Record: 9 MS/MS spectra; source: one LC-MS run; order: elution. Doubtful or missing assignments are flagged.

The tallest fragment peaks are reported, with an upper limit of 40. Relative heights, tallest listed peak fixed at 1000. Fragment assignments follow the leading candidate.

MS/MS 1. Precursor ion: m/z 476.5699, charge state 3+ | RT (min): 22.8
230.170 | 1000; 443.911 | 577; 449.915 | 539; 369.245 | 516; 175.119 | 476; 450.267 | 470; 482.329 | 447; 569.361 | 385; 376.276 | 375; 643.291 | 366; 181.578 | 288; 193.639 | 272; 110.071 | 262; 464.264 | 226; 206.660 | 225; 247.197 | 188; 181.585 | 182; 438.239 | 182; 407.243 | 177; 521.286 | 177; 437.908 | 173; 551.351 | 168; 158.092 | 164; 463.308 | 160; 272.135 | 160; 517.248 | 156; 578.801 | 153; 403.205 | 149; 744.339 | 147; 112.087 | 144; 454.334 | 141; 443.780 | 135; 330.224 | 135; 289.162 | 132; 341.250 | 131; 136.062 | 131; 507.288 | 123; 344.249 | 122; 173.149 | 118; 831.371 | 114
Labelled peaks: y1 at 175.119 | y2 at 289.162 | y3 at 403.205 | y4 at 517.248 | b1++ at 193.639 | y1-NH3 at 158.092 | y2-NH3 at 272.135 | y6-H3PO4 at 643.291 | y7-H3PO4 at 744.339 | y8-H3PO4 at 831.371 | b2-NH3 at 482.329 | b3-NH3 at 569.361 | b6-H3PO4++ at 407.243 | b7-H3PO4++ at 464.264 | b8-H3PO4++ at 521.286 | p-H3PO4+++ at 443.911 | imm(R-NH3) at 112.087 | intact tag at 230.170
Top hit: (+229.16)-RLSTGS(+79.97)NNNR - secure, 98%
Intensity explained: 52%
Organism: Plasmodium falciparum

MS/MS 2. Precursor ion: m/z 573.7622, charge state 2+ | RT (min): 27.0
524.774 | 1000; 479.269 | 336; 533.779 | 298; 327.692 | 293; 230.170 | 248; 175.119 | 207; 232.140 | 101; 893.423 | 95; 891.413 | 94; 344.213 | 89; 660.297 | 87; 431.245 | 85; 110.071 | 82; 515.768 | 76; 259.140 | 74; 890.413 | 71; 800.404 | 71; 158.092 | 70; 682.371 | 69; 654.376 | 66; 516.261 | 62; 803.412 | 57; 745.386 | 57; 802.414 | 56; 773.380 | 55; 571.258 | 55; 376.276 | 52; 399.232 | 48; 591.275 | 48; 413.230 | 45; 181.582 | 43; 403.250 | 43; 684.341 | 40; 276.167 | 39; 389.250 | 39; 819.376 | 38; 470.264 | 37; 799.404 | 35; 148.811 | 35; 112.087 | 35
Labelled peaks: y1 at 175.119 | y2 at 276.167 | y3 at 389.250 | b1 at 344.213 | b2 at 431.245 | b3 at 591.275 | y1-NH3 at 158.092 | y2-NH3 at 259.140 | b2-H2O at 413.230 | b4-H3PO4 at 660.297 | b5-H3PO4 at 773.380 | a2 at 403.250 | p-H3PO4++ at 524.774 | imm(R-NH3) at 112.087 | intact tag at 230.170
Top hit: (+229.16)-NSC(+57.02)S(+79.97)LTR - probable, 95%
Intensity explained: 49%
Organism: Plasmodium falciparum

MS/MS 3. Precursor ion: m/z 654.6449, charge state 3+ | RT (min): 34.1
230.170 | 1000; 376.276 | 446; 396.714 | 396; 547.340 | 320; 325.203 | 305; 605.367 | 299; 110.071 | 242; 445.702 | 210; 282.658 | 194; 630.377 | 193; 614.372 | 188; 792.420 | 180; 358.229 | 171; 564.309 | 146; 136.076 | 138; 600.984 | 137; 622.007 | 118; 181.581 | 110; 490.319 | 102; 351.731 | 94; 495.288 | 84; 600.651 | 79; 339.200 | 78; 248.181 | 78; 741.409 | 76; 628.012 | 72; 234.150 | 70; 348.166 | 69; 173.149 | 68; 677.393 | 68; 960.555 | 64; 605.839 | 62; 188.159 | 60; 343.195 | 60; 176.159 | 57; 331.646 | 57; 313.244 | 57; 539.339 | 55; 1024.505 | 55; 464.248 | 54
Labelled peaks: y1 at 376.276 | y2 at 490.319 | y3 at 547.340 | b1 at 358.229 | b2 at 495.288 | b3++ at 331.646 | b5++ at 445.702 | y4-CH4SO at 630.377 | b3-H3PO4 at 564.309 | b3-H3PO4++ at 282.658 | b4-H3PO4 at 677.393 | b4-H3PO4++ at 339.200 | b5-H3PO4 at 792.420 | b5-H3PO4++ at 396.714 | imm(H) at 110.071 | imm(Y) at 136.076 | intact tag at 230.170
Top hit: (+229.16)-QHS(+79.97)IDYSQM(+15.99)GNK(+229.16) - secure, 99%
Intensity explained: 64%
Organism: Plasmodium falciparum

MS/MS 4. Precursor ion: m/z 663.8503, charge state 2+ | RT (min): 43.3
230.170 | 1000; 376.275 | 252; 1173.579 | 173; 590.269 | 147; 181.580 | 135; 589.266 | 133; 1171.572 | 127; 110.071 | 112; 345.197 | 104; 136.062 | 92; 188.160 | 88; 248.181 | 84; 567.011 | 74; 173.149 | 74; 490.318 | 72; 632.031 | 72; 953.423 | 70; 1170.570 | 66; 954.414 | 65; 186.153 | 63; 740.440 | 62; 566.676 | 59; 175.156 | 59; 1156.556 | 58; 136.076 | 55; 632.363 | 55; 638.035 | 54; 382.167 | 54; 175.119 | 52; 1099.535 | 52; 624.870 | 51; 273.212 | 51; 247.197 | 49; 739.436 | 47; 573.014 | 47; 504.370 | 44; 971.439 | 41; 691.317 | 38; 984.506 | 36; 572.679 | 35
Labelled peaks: y1 at 376.275 | y2 at 490.318 | b1 at 345.197 | b3 at 589.266 | intact tag at 230.170
Top hit: (+229.16)-DEDTFNK(+229.16) - probable, 90%
Intensity explained: 39%

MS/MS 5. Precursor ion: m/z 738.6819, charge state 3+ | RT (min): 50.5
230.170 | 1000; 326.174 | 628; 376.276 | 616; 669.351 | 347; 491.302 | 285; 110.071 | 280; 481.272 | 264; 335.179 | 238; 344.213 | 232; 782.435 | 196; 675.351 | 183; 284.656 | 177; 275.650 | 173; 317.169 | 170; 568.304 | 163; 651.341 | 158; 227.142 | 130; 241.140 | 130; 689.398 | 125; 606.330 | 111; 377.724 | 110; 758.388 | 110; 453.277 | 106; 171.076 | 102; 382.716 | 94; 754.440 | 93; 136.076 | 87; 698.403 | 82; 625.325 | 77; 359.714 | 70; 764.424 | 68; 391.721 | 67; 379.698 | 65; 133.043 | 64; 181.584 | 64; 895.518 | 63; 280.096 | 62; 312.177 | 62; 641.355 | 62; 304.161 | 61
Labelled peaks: y1 at 376.276 | y2 at 491.302 | y3 at 606.330 | b1 at 344.213 | b2 at 481.272 | b2++ at 241.140 | b3 at 568.304 | b3++ at 284.656 | b4 at 669.351 | b4++ at 335.179 | b5 at 782.435 | b5++ at 391.721 | b6 at 895.518 | y4-H3PO4 at 675.351 | b3-H2O++ at 275.650 | b4-H2O at 651.341 | b4-H2O++ at 326.174 | b5-H2O at 764.424 | b5-H2O++ at 382.716 | a2 at 453.277 | a4 at 641.355 | a5 at 754.440 | imm(H) at 110.071 | intact tag at 230.170
Top hit: (+229.16)-NHSTILTDDNTS(+79.97)DDK(+229.16) - favoured, 80%; else (+229.16)-NHSTILTDDNT(+79.97)SDDK(+229.16) - outside chance, 10%; else (+229.16)-NHSTILT(+79.97)DDNTSDDK(+229.16) - outside chance, 10%
Organism: Plasmodium falciparum

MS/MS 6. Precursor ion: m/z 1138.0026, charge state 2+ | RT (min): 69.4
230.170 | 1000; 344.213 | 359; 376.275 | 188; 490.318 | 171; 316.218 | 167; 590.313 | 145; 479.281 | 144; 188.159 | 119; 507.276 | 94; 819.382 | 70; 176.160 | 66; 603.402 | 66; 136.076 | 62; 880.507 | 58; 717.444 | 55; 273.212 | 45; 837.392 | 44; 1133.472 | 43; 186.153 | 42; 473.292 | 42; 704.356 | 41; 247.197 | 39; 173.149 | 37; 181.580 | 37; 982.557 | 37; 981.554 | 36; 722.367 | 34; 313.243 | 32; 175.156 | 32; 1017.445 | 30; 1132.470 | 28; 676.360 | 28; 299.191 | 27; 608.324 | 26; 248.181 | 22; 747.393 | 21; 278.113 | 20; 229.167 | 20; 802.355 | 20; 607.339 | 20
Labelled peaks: y1 at 376.275 | y2 at 490.318 | y3 at 603.402 | y4 at 717.444 | y5 at 880.507 | b1 at 344.213 | b2 at 507.276 | b3 at 608.324 | b4 at 722.367 | b5 at 837.392 | y2-NH3 at 473.292 | b3-H2O at 590.313 | b4-H2O at 704.356 | b5-H2O at 819.382 | a1 at 316.218 | a2 at 479.281 | int YN at 278.113 | imm(Y) at 136.076 | intact tag at 230.170
Top hit: (+229.16)-NYTNDM(+15.99)DDT(+79.97)YNINK(+229.16) - favoured, 80%; else (+229.16)-NYT(+79.97)NDM(+15.99)DDTYNINK(+229.16) - outside chance, 20%
Organism: Plasmodium falciparum

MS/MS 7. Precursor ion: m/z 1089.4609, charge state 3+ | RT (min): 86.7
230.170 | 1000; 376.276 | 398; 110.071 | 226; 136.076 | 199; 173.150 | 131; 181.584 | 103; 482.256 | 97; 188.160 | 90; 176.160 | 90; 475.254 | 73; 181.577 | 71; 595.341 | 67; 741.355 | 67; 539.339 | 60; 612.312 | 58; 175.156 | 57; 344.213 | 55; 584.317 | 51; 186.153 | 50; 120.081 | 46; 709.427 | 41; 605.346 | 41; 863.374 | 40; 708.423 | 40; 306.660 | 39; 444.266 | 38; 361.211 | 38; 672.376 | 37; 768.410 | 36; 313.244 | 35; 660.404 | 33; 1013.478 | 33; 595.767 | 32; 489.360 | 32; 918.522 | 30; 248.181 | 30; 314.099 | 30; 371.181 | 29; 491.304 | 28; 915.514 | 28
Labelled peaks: y1 at 376.276 | y2 at 491.304 | y3 at 605.346 | y4 at 768.410 | b1 at 361.211 | b2 at 475.254 | b3 at 612.312 | b3++ at 306.660 | b4 at 741.355 | b4++ at 371.181 | a3 at 584.317 | imm(H) at 110.071 | imm(Y) at 136.076 | intact tag at 230.170
Top hit: (+229.16)-MNHEYGNNYNTYDS(+79.97)EIEDYNDK(+229.16) - outside chance, 30%; else (+229.16)-MNHEYGNNY(+79.97)NTYDSEIEDYNDK(+229.16) - outside chance, 25%; else (+229.16)-MNHEYGNNYNTY(+79.97)DSEIEDYNDK(+229.16) - outside chance, 15%; else (+229.16)-MNHEYGNNYNT(+79.97)YDSEIEDYNDK(+229.16) - outside chance, 10%

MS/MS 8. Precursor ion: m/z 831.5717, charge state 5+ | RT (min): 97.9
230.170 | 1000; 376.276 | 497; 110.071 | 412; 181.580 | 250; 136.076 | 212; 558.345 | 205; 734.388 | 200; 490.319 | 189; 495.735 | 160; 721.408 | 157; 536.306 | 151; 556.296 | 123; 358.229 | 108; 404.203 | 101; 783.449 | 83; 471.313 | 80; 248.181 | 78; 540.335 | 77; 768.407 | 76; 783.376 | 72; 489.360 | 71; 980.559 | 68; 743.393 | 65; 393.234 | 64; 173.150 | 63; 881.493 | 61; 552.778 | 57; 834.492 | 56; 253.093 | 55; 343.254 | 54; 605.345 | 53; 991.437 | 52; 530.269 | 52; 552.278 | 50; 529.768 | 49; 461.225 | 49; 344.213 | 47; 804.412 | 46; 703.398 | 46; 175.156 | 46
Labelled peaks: y1 at 376.276 | y2 at 536.306 | b1 at 358.229 | b2 at 471.313 | b3 at 558.345 | b4 at 721.408 | b5 at 834.492 | b3-H2O at 540.335 | b4-H2O at 703.398 | imm(H) at 110.071 | imm(Y) at 136.076 | intact tag at 230.170
Top hit: (+229.16)-QISYLC(+57.02)DDYDHDHDHDVK(+229.16)S(+79.97)NIS(+79.97)DNLC(+57.02)K(+229.16) - uncertain, 40%; else (+229.16)-QISYLC(+57.02)DDY(+79.97)DHDHDHDVK(+229.16)SNIS(+79.97)DNLC(+57.02)K(+229.16) - outside chance, 25%; else (+229.16)-QISYLC(+57.02)DDY(+79.97)DHDHDHDVK(+229.16)S(+79.97)NISDNLC(+57.02)K(+229.16) - outside chance, 20%
Organism: Plasmodium falciparum

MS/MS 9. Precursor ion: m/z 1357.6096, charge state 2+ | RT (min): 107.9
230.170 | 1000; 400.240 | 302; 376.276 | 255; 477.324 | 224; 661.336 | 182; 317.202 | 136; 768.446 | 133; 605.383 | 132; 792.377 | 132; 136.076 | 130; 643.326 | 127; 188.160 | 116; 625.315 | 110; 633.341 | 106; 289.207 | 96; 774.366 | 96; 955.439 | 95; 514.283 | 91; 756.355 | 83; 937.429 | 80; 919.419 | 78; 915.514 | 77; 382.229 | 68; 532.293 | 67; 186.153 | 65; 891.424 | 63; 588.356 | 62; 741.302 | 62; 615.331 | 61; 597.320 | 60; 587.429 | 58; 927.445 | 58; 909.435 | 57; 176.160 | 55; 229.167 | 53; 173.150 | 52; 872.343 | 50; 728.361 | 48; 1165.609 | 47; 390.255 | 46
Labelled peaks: y1 at 376.276 | y2 at 477.324 | y3 at 605.383 | y4 at 768.446 | y5 at 915.514 | y7 at 1165.609 | b1 at 317.202 | b4 at 741.302 | b5 at 872.343 | y3-NH3 at 588.356 | b2-H3PO4 at 400.240 | b3-H3PO4 at 514.283 | b4-H3PO4 at 643.326 | b5-H3PO4 at 774.366 | b6-H3PO4 at 937.429 | a1 at 289.207 | imm(Y) at 136.076 | intact tag at 230.170
Top hit: (+229.16)-ST(+79.97)NEMYVNADDSYFYQTK(+229.16) - probable, 90%; else (+229.16)-S(+79.97)TNEMYVNADDSYFYQTK(+229.16) - outside chance, 5%
Intensity explained: 64%
Organism: Plasmodium falciparum

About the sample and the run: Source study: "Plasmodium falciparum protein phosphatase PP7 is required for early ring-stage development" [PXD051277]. The specimen is from Plasmodium falciparum 3D7. The study examines the role of the calcium-dependent phosphatase PP7 in asexual blood-stage Plasmodium falciparum using a rapamycin-inducible DiCre gene disruption line. Schizonts from vehicle (DMSO) and rapamycin-treated PP7-HA:loxP parasites (five replicates each) were pooled into one TMT10plex set for phosphoproteomics, so each run mixes both conditions. Recorded for this sample: strain: 3D7 DiCre PP7-HA:loxP; material: schizonts (saponin-lysed parasite pellet); medium: RPMI 1640 with Albumax II in human erythrocytes; extract: SMOAC phosphopeptide enrichment, basic reversed-phase fractionation; tmt channels: vehicle (DMSO) vs rapamycin-induced PP7 disruption, 5 each; fraction: fraction 4. The digest was prepared with trypsin. Instrument: Orbitrap Eclipse, HCD.